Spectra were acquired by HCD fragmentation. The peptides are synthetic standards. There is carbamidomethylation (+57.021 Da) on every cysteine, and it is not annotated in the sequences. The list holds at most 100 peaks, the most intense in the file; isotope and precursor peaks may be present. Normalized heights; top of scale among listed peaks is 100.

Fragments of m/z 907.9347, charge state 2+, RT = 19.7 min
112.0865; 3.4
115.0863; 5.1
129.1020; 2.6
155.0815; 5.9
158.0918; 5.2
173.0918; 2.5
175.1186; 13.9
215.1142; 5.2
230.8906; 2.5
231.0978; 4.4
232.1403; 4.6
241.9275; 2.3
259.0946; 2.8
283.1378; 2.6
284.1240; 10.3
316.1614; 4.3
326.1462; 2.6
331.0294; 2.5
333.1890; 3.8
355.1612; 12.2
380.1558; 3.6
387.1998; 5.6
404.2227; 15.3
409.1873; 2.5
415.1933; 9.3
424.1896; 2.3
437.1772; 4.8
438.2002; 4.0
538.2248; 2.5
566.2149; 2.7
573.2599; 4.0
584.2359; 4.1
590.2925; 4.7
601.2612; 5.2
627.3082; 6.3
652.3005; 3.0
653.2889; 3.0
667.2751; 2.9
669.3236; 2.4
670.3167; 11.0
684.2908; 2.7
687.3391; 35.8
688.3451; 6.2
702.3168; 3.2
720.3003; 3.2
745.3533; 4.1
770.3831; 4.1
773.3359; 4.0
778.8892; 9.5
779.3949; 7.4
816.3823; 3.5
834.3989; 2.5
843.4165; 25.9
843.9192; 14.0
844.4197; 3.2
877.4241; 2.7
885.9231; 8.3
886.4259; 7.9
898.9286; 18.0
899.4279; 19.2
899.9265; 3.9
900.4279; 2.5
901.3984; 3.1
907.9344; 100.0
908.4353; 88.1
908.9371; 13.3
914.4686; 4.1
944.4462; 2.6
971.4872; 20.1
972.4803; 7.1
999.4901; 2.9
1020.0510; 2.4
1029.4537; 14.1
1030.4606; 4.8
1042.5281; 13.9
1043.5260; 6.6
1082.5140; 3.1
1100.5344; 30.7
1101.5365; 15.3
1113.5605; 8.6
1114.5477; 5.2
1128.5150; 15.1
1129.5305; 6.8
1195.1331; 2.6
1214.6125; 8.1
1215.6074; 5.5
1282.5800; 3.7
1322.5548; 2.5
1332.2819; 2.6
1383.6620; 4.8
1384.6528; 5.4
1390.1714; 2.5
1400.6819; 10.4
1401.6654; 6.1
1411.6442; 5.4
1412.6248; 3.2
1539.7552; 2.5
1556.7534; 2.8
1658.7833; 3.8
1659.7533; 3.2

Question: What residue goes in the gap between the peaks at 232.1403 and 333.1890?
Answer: That is a gap of 101.0487, so it matches threonine (T) (residue mass 101.0477).

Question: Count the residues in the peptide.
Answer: 19 residues in total.

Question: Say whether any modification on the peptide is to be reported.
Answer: No, none to report.

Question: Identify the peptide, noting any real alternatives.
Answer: EERGETAAGAGVPGEATGR
Probability correct: 99%

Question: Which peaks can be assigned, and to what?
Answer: 907.93 precursor++, 908.44 precursor++ iso1, 687.34 y7, 1100.53 a12, 843.42 y9, 971.49 y11, 899.43 precursor-H2O++ iso1, 898.93 precursor-H2O++, 1101.54 a12 iso1, 404.22 y4, 1128.52 b12, 1029.45 b11, 1042.53 y12, 175.12 y1, 908.94 precursor++ iso2, 355.16 internal-PGEA, 670.32 y7-NH3, 1400.68 y16, 284.12 internal-PGE, 778.89 y17++, 415.19 b3, 1113.56 y13, 1214.61 y14, 779.39 y17++ iso1, 1043.53 y12 iso1, 688.35 y7 iso1, 155.08 internal-PG, 387.20 a3, 1215.61 y14 iso1, 1411.64 b15, 601.26 b5, 215.11 y2-NH3, 158.09 y1-NH3, 1383.66 y16-NH3, 1030.46 b11 iso1, 590.29 y6, 232.14 y2, 231.10 a2, 316.16 y3-NH3, 770.38 y17-NH3++, 914.47 y10, 584.24 b5-NH3, 773.34 b7, 573.26 y6-NH3, 899.93 precursor-H2O++ iso2, 333.19 y3, 1282.58 b14, 112.09 R-NH3 immonium, 702.32 b6, 844.42 y9 iso1, 901.40 b9, 1556.75 y17, 259.09 b2, 684.29 b6-H2O, 834.40 y18-H2O++, 900.43 precursor-H2O++ iso3, 173.09 internal-TA, 1539.76 y17-NH3, 669.32 y7-H2O